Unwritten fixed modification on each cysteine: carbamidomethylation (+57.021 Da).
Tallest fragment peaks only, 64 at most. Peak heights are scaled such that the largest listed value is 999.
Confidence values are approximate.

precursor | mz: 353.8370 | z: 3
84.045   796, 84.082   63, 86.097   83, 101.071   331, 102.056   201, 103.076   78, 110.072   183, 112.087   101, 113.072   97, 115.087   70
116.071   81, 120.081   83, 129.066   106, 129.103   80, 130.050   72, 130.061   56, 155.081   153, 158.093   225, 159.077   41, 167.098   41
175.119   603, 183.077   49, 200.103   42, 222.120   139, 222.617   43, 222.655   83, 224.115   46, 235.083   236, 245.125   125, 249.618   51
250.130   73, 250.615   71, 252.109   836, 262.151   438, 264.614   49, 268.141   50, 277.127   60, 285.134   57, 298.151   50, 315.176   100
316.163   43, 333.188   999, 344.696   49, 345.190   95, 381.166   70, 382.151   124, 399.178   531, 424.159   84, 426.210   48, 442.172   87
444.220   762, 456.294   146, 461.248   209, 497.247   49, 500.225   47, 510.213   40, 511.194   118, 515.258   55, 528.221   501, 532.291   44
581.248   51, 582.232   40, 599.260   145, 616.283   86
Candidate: NHFEAQASR, 0.99
Modifications: none | Formula: C44H66N16O15 | Error: -0.2 ppm | Matched intensity: 80%
Peaks accounted for: 84.045 -> imm. E-H2O, 101.071 -> imm. Q, 102.056 -> imm. E, 110.072 -> imm. H, 112.087 -> imm. R-NH3, 120.081 -> imm. F, 158.093 -> y1-NH3, 159.077 -> int. AS, 167.098 -> y3²⁺, 175.119 -> y1, 200.103 -> int. AQ, 222.120 -> y4-H2O²⁺, 222.617 -> y4-NH3²⁺, 224.115 -> a2, 235.083 -> b2-NH3, 245.125 -> y2-NH3, 252.109 -> b2, 262.151 -> y2, 264.614 -> b4²⁺, 285.134 -> int. HF, 315.176 -> y3-H2O, 316.163 -> y3-NH3, 333.188 -> y3, 381.166 -> b3-H2O, 382.151 -> b3-NH3, 399.178 -> b3, 444.220 -> y4-NH3, 461.248 -> y4, 500.225 -> a4, 510.213 -> b4-H2O, 511.194 -> b4-NH3, 515.258 -> y5-NH3, 528.221 -> b4, 581.248 -> b5-H2O, 582.232 -> b5-NH3, 599.260 -> b5

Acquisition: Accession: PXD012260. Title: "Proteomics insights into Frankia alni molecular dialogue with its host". The sample was prepared from Frankia alni ACN14a. Digestion: trypsin. Source instrument: Q Exactive.